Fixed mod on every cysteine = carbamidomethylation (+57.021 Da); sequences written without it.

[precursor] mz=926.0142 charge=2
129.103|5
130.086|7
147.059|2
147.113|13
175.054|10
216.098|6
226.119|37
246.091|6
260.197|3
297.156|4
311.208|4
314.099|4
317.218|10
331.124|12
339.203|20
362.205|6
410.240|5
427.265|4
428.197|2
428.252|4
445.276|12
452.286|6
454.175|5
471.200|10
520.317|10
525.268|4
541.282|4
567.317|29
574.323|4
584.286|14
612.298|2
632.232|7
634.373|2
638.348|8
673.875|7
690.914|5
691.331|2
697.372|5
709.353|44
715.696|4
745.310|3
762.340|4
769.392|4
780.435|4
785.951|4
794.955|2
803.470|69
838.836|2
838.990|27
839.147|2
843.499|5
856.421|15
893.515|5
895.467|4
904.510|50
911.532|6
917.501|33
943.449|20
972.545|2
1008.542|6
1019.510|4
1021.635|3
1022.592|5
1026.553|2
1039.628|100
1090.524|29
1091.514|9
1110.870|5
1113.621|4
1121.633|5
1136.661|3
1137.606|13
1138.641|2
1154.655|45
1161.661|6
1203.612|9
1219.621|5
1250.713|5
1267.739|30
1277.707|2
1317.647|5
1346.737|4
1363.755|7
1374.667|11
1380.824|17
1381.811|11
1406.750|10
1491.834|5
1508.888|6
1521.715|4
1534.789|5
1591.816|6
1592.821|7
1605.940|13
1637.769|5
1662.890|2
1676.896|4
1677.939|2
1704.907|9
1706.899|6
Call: [Carbamyl]-MAPQLIDPVRLEQGIK
How sure: 99%
PTMs: carbamylation on the N-terminus
Molecular formula: C81H139N23O24S
Calculated monoisotopic mass: 1850.0084 Da
Explained intensity: 60%
From protein: Zinc finger and BTB domain-containing protein 2 (ZBTB2, Q8N680)
Protein positions: 85-100
Organism: Homo sapiens
Order not fixed by the main ion series: P8-V9, R10-L11
Identified fragments:
147.113  y_1
260.197  y_2
317.218  y_3
445.276  y_4
574.323  y_5
843.499  y_7
1039.628  y_9
520.317  y_9^2
1154.655  y_10
1267.739  y_11
634.373  y_11^2
1380.824  y_12
690.914  y_12^2
1508.888  y_13
1605.940  y_14
803.470  y_14^2
838.990  y_15^2
175.054  b_1
246.091  b_2
471.200  b_4
584.286  b_5
697.372  b_6
1277.707  b_11
1406.750  b_12
1591.816  b_14
1704.907  b_15
129.103  y_1-H2O
130.086  y_1-NH3
427.265  y_4-H2O
428.252  y_4-NH3
1022.592  y_9-NH3
1250.713  y_11-NH3
794.955  y_14-NH3^2
454.175  b_4-NH3
147.059  a_1
917.501  p-NH3^2
226.119  internal PQ
297.156  internal APQ
339.203  internal PQL
410.240  internal APQL
452.286  internal PQLI
567.317  internal PQLID
1592.821  b_14+i

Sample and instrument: The specimen is from Homo sapiens. Conditions of this sample: strain: U2OS; treatment: hydroxyurea; time: 24 h; extract: His10-SUMO-2 conjugate purification (denaturing). Digestion enzyme: trypsin. These are HCD spectra.